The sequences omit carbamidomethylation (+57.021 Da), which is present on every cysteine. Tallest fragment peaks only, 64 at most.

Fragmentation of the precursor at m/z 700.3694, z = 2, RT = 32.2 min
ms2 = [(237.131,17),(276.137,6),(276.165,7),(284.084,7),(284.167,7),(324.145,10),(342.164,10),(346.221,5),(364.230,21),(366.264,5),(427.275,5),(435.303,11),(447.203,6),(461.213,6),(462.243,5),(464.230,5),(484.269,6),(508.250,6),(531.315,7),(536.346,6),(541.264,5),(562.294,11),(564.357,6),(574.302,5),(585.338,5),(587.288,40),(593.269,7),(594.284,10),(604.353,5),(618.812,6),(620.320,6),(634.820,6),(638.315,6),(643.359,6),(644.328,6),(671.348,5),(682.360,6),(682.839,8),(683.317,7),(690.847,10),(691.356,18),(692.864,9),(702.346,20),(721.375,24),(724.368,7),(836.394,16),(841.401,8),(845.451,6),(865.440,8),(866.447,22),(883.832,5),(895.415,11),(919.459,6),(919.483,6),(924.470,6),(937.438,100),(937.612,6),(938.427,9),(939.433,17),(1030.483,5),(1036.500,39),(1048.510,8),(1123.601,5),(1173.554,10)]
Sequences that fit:
1. LLHVTDTGVGMTR	0.99
Theoretical neutral mass: 1398.7289 Da; Share of listed intensity explained: 45%; From protein: Endoplasmin (HSP90B1, P14625); Protein positions: 144-156; Measured neutral mass: 1398.724 Da; Residues the ladder does not order: G8-V9, G10-M11, T12-R13
Marked peaks: 937.44 is y9 | 587.29 is y11++ | 1036.50 is y10 | 721.38 is y7 | 364.23 is b3 | 691.36 is precursor-H2O++ | 836.39 is y8 | 1173.55 is y11 | 276.17 is y2 | 564.36 is b5 | 447.20 is y4-NH3 | 620.32 is y6 | 634.82 is y12-H2O++ | 464.23 is y4 | 346.22 is b3-H2O

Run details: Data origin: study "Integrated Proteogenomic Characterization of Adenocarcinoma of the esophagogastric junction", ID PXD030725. This one is from Homo sapiens. Experimental condition: material: esophagogastric junction tissue. Peptides were produced with trypsin as the protease. MS/MS acquired on autoflex.